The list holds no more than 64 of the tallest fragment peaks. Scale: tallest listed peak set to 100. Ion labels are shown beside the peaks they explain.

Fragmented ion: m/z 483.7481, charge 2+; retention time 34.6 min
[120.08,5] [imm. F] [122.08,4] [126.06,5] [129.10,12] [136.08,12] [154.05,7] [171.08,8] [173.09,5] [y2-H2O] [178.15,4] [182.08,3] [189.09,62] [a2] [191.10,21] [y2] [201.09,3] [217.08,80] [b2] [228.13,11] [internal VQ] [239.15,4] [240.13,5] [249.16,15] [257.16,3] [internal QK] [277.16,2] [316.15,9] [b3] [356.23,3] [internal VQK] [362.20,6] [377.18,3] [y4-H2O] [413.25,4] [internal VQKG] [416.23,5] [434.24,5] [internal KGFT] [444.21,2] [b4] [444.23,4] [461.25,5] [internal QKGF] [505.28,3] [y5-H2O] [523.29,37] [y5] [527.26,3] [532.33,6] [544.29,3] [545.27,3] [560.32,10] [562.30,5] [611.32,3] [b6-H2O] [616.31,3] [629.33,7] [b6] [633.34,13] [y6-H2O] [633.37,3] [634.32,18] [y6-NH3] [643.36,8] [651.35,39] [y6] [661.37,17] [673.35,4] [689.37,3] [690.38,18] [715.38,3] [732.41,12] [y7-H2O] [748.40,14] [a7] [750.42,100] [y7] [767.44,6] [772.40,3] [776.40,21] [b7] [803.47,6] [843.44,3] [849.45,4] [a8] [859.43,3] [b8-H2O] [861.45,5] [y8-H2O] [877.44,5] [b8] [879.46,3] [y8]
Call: SEVQKGFTA, probability 99%
Modifications: none
Formula: C42H67N11O15
Calculated monoisotopic mass: 965.4818 Da
Precursor mass error: -0.2 ppm
Intensity explained: 71%
Backbone bonds with an ion: 7 of 8
Protein's organism: Homo sapiens
Order taken from the database: K5-G6

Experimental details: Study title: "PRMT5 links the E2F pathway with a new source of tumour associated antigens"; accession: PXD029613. The sample was taken from Homo sapiens. Immunopeptidomics of HLA class I peptides from HCT116 colon cancer cells treated with the PRMT5 inhibitor T1-44 or DMSO vehicle. The aim is to find retained-intron-derived peptides presented on MHC class I after PRMT5 inhibition. HLA class I complexes immunoprecipitated with W6/32 antibody, eluted with acetic acid, peptides separated on ProSwift RP-1S into two pooled fractions (even/odd), label-free, Orbitrap Fusion Lumos. Sample details: strain: HCT116; material: colon cancer cells. Which protease was used? None; the peptides were measured undigested. Instrument: Orbitrap Fusion Lumos.